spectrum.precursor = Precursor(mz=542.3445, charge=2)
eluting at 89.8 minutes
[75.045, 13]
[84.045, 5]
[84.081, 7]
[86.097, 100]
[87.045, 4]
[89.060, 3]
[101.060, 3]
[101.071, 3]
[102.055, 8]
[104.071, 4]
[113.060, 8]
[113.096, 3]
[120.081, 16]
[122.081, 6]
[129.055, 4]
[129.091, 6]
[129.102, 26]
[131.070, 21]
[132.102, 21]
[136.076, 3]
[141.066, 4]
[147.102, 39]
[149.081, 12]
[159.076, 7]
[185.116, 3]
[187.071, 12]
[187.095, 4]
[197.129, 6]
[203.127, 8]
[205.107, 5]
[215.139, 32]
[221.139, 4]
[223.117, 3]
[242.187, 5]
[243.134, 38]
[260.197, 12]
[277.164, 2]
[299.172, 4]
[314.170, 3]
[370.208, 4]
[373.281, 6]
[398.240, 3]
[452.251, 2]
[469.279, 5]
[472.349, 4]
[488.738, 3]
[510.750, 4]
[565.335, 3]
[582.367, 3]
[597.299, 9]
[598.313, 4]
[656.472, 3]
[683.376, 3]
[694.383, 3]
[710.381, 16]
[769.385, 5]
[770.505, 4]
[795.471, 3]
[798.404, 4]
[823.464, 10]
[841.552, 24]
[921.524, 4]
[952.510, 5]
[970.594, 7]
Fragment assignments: 132.10 (y1) | 260.20 (y2) | 373.28 (y3) | 472.35 (y4) | 656.47 (y6) | 841.55 (y8) | 970.59 (y9) | 243.13 (b2) | 314.17 (b3) | 242.19 (y2-18) | 694.38 (b7-17) | 215.14 (a2) | 299.17 (ANL internal) | 370.21 (ANLA internal) | 398.24 (NLAV internal) | 84.05 (E-18 immonium) | 84.08 (K-17 immonium) | 86.10 (L/I immonium) | 102.06 (E immonium)
Proposed peptide: LEANLAVLKL (very strong)
PTMs: none
Theoretical neutral mass: 1082.6699 Da
Precursor error: +4.1 ppm
Matched intensity: 48%

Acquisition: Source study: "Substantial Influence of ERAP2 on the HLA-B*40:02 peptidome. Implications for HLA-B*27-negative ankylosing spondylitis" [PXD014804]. Sample: Homo sapiens. Experimental condition: strain: HMy2.C1R transfected with HLA-B*40:02; material: B lymphoblastoid cells; extract: HLA class I-bound peptides (W6/32 immunoaffinity, acid elution). The experiment did not involve protease digestion of the sample. The instrument in this experiment was Q Exactive; ions were fragmented by HCD.